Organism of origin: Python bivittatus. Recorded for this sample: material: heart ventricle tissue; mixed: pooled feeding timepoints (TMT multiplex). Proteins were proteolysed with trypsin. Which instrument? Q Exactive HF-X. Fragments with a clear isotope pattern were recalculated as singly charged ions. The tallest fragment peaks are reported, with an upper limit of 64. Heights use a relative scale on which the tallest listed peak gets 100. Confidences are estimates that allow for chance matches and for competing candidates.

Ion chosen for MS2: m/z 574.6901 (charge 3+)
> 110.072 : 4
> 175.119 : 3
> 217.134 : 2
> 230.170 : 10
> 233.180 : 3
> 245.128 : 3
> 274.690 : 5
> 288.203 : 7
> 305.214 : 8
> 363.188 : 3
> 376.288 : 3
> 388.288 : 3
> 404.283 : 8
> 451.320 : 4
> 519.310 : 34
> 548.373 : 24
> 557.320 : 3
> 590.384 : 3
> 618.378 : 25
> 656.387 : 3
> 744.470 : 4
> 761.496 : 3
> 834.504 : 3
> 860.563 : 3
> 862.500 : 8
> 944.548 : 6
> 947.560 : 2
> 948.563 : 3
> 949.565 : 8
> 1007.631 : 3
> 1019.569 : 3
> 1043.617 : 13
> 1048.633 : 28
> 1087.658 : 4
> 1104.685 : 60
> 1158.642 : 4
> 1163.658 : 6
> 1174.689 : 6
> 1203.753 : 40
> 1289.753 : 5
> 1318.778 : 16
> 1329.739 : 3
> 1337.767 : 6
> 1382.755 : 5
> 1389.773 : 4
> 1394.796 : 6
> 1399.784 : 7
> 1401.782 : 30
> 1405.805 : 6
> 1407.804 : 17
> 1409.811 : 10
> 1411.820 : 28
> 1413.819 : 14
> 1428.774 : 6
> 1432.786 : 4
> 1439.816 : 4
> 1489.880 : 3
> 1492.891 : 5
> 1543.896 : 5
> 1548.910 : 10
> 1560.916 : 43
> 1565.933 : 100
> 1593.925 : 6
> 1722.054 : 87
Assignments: 274.690 -> y2++, 305.214 -> tag ion, 376.288 -> a1, 404.283 -> b1, 451.320 -> y1, 519.310 -> b2, 548.373 -> y2, 557.320 -> PFVGR internal, 590.384 -> a3, 618.378 -> b3, 744.470 -> y4-NH3, 761.496 -> y4, 834.504 -> a5, 860.563 -> y5, 862.500 -> b5, 1007.631 -> y6, 1087.658 -> y7-NH3, 1104.685 -> y7, 1174.689 -> b8, 1203.753 -> y8, 1318.778 -> y9, 1722.054 -> precursor
Possible peptides:
* [TMTpro]-VDVPFVGRPK[TMTpro] 99%
Chemical formula: C68[13C]14H134N16[15N]4O19; Calculated mass: 1721.0485 Da; Precursor mass error: -0.0 ppm; Matched intensity: 44%; Source protein: Titin (TTN, A0A9F5I8Y1); Protein positions: 21461-21470; Neutral mass: 1721.048 Da; Residues whose order the peaks leave open: G7-R8